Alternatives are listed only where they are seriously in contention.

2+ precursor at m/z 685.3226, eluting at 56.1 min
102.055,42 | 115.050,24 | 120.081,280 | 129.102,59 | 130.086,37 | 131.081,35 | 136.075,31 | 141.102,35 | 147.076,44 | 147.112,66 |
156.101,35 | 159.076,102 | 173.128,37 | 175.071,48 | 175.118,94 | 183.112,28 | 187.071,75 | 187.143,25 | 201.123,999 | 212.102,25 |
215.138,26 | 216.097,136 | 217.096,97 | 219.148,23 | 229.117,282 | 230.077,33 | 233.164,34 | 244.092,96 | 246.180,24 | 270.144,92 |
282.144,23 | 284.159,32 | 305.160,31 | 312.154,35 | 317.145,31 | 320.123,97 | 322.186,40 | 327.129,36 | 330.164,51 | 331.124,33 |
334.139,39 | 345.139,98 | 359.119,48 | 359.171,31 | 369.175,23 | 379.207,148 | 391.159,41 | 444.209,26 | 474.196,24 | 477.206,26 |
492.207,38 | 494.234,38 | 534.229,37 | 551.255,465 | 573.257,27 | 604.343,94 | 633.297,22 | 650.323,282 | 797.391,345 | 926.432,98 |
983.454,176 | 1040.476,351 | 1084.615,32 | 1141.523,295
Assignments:
  175.118 y1
  322.186 y2
  494.234 y3
  551.255 y4
  650.323 y5
  797.391 y6
  926.432 y7
  983.454 y8
  1040.476 y9
  1141.523 y10
  229.117 b2
  330.164 b3
  444.209 b5
  305.160 y2-17
  477.206 y3-17
  534.229 y4-17
  633.297 y5-17
  312.154 b3-18
  369.175 b4-18
  201.123 a2
  115.050 internal GG
  131.081 internal TG-28
  159.076 internal TG
  187.071 internal GE
  187.143 internal IT-28
  215.138 internal IT
  216.097 internal TGG
  230.077 internal GD[+57.0215]
  244.092 internal GGE
  320.123 internal D[+57.0215]F
  334.139 internal GEF
  345.139 internal TGGE
  391.159 internal GGEF
  102.055 immonium E
  120.081 immonium F
Candidate sequences:
1. DITGGEFVGD[+57.0215]FR (confidence 75%)
Measured neutral mass: 1368.631 Da

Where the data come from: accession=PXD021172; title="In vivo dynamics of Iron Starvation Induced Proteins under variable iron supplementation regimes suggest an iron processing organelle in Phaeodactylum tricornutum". Sample: Phaeodactylum tricornutum. Sample conditions: material: cells. The sample was digested using trypsin. Source instrument: Q Exactive Plus.